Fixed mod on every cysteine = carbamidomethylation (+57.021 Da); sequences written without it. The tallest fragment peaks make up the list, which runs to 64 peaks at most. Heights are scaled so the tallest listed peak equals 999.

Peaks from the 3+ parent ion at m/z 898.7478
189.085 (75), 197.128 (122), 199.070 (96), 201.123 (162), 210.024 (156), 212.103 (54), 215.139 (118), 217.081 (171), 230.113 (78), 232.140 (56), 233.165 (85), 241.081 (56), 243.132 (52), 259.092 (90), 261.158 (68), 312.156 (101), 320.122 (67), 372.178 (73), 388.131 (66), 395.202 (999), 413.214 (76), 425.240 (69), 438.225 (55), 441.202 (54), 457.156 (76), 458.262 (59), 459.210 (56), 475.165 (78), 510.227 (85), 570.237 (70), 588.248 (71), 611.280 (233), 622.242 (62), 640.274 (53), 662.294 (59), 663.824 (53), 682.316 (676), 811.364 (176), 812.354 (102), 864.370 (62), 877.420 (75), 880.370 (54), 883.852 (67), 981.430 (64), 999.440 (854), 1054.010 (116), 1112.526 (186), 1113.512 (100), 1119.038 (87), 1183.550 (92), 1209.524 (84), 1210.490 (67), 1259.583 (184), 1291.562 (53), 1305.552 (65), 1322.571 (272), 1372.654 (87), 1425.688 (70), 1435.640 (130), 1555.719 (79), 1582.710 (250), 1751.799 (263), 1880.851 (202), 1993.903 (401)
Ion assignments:
ion	m/z
y2 +GR	232.14
y3 +Y	395.20
y4 +D	510.23
y5 +T	611.28
y6 +A	682.32
y7 +E	811.36
y9 +TS	999.44
y10 +L	1112.53
y11 +F	1259.58
y12 +L	1372.65
y15 +NQD[Cation:Na]	1751.80
y16 +E	1880.85
y17 +L	1993.90
y18++ +I	1054.01
b2 +LS	201.12
b4 +EE	459.21
b5 +E	588.25
b11	1322.57
b12 +L	1435.64
b13 +F	1582.71
y8-H2O	880.37
y9-H2O	981.43
b3-H2O	312.16
b4-H2O	441.20
b5-H2O	570.24
b11-NH3	1305.55
TS internal	189.09
LT-H2O internal	197.13
SE-H2O internal	199.07
LT internal	215.14
SE internal	217.08
LF-CO internal	233.17
EE-H2O internal	241.08
EI internal	243.13
EE internal	259.09
LF internal	261.16
EEI internal	372.18
SEEE internal	475.17
Match: LSEEEILENQDLFLTSEATDYGR plus a sodium ion in place of a proton (+21.982 Da), site not determined
Assignment confidence: 90%
Competing matches: n/a
Protein match: Reticulocalbin-2 (Rcn2, Q8BP92)
Protein's organism: Mus musculus
Neutral mass: 2693.222 Da

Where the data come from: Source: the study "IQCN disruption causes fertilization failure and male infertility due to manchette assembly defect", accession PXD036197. Sample origin: Mus musculus. The study examines how loss of the IQ-motif protein IQCN causes sperm head defects and fertilization failure. Calmodulin was immunoprecipitated from testes of wild-type and Iqcn knockout mice (two per group) and co-precipitated proteins were quantified label-free by LC-MS to find calmodulin-binding proteins altered by IQCN loss. The protein sample was treated with trypsin for digestion. Mass spectrometer: Q Exactive HF. Processing: isotope clusters collapsed and converted to charge 1; other peaks left as measured.